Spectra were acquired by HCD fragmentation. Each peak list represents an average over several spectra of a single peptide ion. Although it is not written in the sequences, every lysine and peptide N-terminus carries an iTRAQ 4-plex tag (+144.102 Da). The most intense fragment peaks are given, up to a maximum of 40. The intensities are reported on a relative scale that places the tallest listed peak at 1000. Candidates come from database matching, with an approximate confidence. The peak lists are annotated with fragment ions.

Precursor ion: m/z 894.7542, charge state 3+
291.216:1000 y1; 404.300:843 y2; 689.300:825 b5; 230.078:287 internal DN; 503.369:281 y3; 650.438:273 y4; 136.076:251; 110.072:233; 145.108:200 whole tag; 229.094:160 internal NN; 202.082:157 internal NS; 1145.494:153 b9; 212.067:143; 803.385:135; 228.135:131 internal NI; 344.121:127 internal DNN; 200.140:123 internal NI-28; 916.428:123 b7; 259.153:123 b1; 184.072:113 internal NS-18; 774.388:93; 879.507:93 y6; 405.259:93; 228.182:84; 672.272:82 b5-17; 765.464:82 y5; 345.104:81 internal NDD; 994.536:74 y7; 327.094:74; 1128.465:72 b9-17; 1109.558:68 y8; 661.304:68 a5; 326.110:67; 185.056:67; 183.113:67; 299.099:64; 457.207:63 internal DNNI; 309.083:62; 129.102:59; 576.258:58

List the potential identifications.
NSDNNINDNINSNDDNDFVLK
Estimated confidence: 0.99